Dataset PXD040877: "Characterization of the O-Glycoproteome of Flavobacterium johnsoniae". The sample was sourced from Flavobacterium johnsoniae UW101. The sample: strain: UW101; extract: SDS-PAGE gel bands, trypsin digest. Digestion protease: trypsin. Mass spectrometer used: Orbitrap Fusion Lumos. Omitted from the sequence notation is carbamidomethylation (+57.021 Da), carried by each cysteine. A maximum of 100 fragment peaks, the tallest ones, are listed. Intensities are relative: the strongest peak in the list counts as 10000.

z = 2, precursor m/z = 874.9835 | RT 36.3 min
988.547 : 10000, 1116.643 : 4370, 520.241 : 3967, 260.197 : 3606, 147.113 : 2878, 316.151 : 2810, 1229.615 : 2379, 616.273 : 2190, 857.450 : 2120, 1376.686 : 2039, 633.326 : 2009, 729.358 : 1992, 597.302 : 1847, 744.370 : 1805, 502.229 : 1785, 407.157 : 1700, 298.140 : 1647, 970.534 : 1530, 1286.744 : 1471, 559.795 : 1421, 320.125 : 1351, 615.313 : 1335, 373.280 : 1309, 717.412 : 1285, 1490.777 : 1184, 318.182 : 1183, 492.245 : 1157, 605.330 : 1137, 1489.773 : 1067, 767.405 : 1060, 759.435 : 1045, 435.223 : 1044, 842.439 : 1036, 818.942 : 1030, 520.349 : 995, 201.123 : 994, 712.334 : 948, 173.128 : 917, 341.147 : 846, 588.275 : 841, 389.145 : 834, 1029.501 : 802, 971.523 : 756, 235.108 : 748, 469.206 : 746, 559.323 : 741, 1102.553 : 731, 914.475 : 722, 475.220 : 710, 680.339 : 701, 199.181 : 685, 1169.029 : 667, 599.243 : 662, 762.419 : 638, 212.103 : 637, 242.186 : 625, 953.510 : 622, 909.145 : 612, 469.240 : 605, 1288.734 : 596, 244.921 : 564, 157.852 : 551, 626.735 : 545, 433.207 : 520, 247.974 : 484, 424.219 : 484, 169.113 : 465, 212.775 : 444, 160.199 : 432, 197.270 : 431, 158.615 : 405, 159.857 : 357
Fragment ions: y1 147.113, y2 260.197, y3 373.280, y4 520.349, y8 988.547, y9 1116.643, y11 1286.744, y12²⁺ 717.412, b2 201.123, b3 316.151, b5 520.241, b6 633.326, b11 1229.615, b11²⁺ 615.313, b12 1376.686, b13 1489.773, y2-H2O 242.186, y6-H2O 759.435, y8-H2O 970.534, y8-NH3 971.523, b3-H2O 298.140, b5-H2O 502.229, b12-NH3²⁺ 680.339, a2 173.128, a5 492.245, a6 605.330, int PN 212.103, int FGI 318.182, int DFG 320.125, int PNE 341.147, int SDFG 407.157, int DFGI 433.207, int PNEQ 469.206, int KPNE 469.240, int PNEQF 616.273, int PNEQFI 729.358, b13 M+1 1490.777
Leading candidate: LSDFGIKPNEQFIIK
P(correct): 99%
Lower-ranked matches: nothing close
Modified residues: none
Mass error: +0.9 ppm
Protein match: PKD domain containing protein (Fjoh_1123, A5FKW5)
Position in protein: 60-74
Protein's organism: Flavobacterium johnsoniae
Observed mass: 1747.952 Da